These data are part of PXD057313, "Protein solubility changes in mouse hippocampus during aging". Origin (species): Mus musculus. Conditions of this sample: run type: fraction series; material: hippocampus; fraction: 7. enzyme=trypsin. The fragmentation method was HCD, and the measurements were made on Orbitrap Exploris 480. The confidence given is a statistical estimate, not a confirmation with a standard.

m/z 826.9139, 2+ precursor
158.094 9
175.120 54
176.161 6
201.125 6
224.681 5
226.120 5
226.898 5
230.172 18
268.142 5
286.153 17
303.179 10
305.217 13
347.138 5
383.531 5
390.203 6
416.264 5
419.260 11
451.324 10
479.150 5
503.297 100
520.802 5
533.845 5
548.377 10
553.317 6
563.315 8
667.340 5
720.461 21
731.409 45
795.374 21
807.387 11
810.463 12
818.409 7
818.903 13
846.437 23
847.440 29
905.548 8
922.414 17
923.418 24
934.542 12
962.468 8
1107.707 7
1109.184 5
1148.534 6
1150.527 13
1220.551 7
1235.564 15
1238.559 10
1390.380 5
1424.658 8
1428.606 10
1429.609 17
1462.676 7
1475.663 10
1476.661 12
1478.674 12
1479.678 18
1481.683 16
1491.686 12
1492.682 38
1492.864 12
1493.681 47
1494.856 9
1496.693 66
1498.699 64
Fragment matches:
158.09,y1-NH3
175.12,y1
286.15,y2-NH3
303.18,y2
305.22,tag ion
416.26,y3
419.26,b1
503.30,y4
563.32,b3
731.41,y6
807.39,b5
846.44,y7
922.41,b6
1150.53,b8
Likeliest peptide: [+304.2071]-NSGEDDLDSLQR, high, 99%
PTMs: a TMTpro tag on the N-terminus | Formula: C60[13C]7H110N18[15N]2O28 | Error: +9.6 ppm | Intensity explained: 33% | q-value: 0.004 | Protein's organism: Mus musculus | Precursor neutral mass: 1651.813 Da | Residues whose order the peaks leave open: S2-G3, E4-D5, L7-D8